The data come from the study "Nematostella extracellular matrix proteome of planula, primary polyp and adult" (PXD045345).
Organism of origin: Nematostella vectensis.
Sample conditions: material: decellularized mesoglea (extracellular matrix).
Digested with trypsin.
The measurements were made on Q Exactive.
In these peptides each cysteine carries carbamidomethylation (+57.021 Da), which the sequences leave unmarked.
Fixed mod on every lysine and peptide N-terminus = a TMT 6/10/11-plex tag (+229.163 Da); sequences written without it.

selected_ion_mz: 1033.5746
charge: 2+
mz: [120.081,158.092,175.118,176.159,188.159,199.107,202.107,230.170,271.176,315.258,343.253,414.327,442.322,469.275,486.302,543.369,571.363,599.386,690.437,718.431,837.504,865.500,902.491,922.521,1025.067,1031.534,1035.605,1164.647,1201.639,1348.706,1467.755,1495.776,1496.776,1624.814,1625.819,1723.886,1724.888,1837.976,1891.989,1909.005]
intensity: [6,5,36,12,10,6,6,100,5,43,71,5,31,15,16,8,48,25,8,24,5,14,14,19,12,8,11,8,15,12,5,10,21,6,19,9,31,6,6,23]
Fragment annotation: [(120.081, "F immonium"), (158.092, "y(1)-NH3"), (175.118, "y(1)"), (199.107, "int(PT)"), (230.170, "intact tag"), (271.176, "y(2)-NH3"), (315.258, "a(1)"), (343.253, "b(1)"), (414.327, "a(2)"), (442.322, "b(2)"), (469.275, "y(4)-NH3"), (486.302, "y(4)"), (543.369, "a(3)"), (571.363, "b(3)"), (599.386, "y(5)"), (690.437, "a(4)"), (718.431, "b(4)"), (837.504, "a(5)"), (865.500, "b(5)"), (902.491, "y(8)"), (922.521, "b(6)"), (1031.534, "y(9)"), (1035.605, "b(7)"), (1164.647, "b(8)"), (1201.639, "y(11)"), (1348.706, "y(12)"), (1467.755, "b(11)"), (1495.776, "y(13)"), (1624.814, "y(14)"), (1723.886, "y(15)")]
Best candidate: IVEFFGIQ[+0.9840]SSELPTIR (near certain, 99%)
Modified residues: deamidation on Q8
Molecular formula: C93[13C]4H153N20[15N]O28
Calculated mass: 2065.1298 Da
Backbone bonds with an ion: 11 of 15
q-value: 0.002
Protein: Protein disulfide-isomerase (NEMVEDRAFT_v1g118540, A7SHH5)
Position in protein: 297-312
Order taken from the database: S9-E11, P13-I15